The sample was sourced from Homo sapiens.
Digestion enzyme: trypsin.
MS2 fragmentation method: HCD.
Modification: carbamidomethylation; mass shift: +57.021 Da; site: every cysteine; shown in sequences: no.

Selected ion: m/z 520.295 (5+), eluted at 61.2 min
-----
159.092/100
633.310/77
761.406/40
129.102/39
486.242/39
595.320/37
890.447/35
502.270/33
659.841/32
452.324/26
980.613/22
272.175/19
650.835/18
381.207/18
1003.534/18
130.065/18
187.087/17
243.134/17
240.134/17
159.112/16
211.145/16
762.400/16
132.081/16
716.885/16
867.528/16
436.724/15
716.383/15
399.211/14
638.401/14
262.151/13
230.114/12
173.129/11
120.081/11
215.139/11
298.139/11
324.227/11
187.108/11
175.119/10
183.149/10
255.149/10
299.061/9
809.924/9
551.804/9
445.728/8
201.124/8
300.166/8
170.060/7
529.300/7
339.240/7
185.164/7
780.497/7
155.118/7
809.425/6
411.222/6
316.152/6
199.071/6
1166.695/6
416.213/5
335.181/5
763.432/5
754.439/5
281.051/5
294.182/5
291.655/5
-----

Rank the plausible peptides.
LSTQVKPLIWIESVIEKFSHSR
Certainty: 99%

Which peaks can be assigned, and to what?
120.08 immonium F
159.09 immonium W
159.11 internal-SV-CO
173.13 a2
175.12 y1
183.15 internal-PL-CO
187.11 internal-SV
201.12 b2
211.15 internal-PL
215.14 internal-IE-CO
230.11 internal-TQ
243.13 internal-IE
262.15 y2
298.14 internal-ESV-H2O
316.15 internal-ESV
324.23 internal-PLI
335.18 y8 3+
339.24 internal-KPL
381.21 y6 2+
399.21 y3
416.21 internal-STQV
436.72 y7-H2O 2+
445.73 y7 2+
452.32 internal-KPLI
486.24 y4
502.27 y8 2+
529.30 b5
551.80 y9 2+
595.32 y10 2+
633.31 y5
650.84 y11-H2O 2+
659.84 y11 2+
716.38 y12 2+
716.89 y12 2+ iso1
754.44 b7
761.41 y6
809.43 y13 2+
809.92 y13 2+ iso1
867.53 b8
890.45 y7
980.61 b9
1003.53 y8
1166.70 b10

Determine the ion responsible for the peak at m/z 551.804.
At m/z 551.804 the ion is y9 2+, which denotes the last 9 residues (VIEKFSHSR), charge 2+.